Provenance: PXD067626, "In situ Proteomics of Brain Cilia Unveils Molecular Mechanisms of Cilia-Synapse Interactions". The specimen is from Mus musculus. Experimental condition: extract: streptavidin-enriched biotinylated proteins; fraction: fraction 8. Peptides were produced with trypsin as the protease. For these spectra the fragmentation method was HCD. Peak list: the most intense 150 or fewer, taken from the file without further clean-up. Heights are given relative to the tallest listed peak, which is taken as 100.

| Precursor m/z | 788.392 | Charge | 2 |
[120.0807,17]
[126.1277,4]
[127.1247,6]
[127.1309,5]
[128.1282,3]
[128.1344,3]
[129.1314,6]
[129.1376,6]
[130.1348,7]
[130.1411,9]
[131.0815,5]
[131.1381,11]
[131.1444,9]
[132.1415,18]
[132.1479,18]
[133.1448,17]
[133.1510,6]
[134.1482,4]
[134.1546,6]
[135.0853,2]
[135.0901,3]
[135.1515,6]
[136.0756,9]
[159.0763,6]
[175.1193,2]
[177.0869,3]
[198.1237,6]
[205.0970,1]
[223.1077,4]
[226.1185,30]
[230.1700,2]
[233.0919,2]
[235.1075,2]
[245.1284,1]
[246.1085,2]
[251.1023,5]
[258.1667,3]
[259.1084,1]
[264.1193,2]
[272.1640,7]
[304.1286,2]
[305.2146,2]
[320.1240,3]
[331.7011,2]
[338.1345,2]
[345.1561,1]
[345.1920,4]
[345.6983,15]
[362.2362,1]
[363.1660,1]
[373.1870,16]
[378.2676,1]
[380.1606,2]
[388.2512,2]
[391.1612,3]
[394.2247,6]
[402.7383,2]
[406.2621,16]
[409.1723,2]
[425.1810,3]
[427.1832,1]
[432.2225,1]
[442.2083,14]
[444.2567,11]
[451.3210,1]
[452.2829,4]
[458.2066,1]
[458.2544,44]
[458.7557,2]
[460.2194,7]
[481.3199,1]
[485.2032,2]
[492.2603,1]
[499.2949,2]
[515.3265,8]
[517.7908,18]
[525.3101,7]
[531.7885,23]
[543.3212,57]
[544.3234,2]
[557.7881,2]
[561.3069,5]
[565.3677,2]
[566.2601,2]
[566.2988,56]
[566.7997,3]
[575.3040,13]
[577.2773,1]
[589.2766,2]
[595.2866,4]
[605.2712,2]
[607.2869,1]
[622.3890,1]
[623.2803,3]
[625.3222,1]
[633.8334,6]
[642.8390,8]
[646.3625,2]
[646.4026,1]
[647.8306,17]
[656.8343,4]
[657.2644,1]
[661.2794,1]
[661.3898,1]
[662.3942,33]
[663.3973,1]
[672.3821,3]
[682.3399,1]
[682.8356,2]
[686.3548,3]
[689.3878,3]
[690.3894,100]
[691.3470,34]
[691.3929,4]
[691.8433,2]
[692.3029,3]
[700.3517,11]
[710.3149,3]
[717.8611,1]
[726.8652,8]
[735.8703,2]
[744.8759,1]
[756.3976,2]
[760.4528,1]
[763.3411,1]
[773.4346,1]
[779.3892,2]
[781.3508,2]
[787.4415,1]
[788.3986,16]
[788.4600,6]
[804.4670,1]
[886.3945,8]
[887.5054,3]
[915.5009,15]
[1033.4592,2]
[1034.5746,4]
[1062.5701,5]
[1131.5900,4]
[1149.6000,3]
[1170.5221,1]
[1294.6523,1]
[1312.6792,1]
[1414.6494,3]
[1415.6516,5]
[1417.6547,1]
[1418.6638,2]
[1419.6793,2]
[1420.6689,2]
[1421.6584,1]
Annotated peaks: [(177.09, "y2 +AS"), (264.12, "y3 +S"), (427.18, "y4 +Y"), (661.28, "y6 +FS"), (886.39, "y8 +PQ"), (1033.46, "y9 +F"), (1170.52, "y10 +H"), (406.26, "b1 +(+304.21)-T"), (543.32, "b2 +H"), (690.39, "b3 +F"), (915.50, "b5 +PQ"), (458.25, "b5(2+)"), (1062.57, "b6 +F"), (531.79, "b6(2+)"), (1149.60, "b7 +S"), (575.30, "b7(2+)"), (656.83, "b8(2+) +Y"), (700.35, "b9(2+) +S"), (735.87, "b10(2+) +A"), (159.08, "y2-H2O"), (246.11, "y3-H2O"), (409.17, "y4-H2O"), (525.31, "b2-H2O"), (672.38, "b3-H2O"), (1131.59, "b7-H2O"), (566.30, "b7-H2O(2+)"), (1294.65, "b8-H2O"), (647.83, "b8-H2O(2+)"), (691.35, "b9-H2O(2+)"), (726.87, "b10-H2O(2+)"), (378.27, "a1"), (515.33, "a2"), (662.39, "a3"), (887.51, "a5"), (1034.57, "a6"), (779.39, "p-H2O(2+)"), (198.12, "internal PQ-CO"), (223.11, "internal SY-CO"), (226.12, "internal PQ"), (233.09, "internal SY-H2O"), (235.11, "internal FS"), (245.13, "internal FP"), (251.10, "internal SY"), (320.12, "internal SYS-H2O"), (338.13, "internal SYS"), (345.16, "internal QFS-H2O"), (363.17, "internal QFS"), (373.19, "internal FPQ"), (460.22, "internal PQFS"), (485.20, "internal FSYS"), (623.28, "internal PQFSY"), (710.31, "internal PQFSYS"), (120.08, "immonium F"), (136.08, "immonium Y"), (305.21, "tag ion"), (126.13, "reporter ion"), (127.12, "reporter ion"), (127.13, "reporter ion"), (128.13, "reporter ion"), (128.13, "reporter ion"), (129.13, "reporter ion"), (129.14, "reporter ion"), (130.13, "reporter ion"), (130.14, "reporter ion"), (131.14, "reporter ion"), (131.14, "reporter ion"), (132.14, "reporter ion"), (132.15, "reporter ion"), (133.14, "reporter ion"), (133.15, "reporter ion"), (134.15, "reporter ion"), (134.15, "reporter ion"), (135.15, "reporter ion"), (458.76, "b5(2+)+i"), (544.32, "b2+i"), (566.80, "b7-H2O(2+)+i"), (663.40, "a3+i"), (691.39, "b3+i"), (691.84, "b9-H2O(2+)+i")]
Putative IDs:
  (+304.21)-THFPQFSYSAS 0.99
Formula: C67[13C]7H103N15[15N]2O21 | Theoretical neutral mass: 1574.7690 Da | Intensity explained: 77% | Source protein: RAC-beta serine/threonine-protein kinase (Akt2, Q60823) | Organism: Mus musculus | Precursor neutral mass: 1574.769 Da | Peptide ends: one end was not made by the enzyme | Order not shown by the fragments: P4-Q5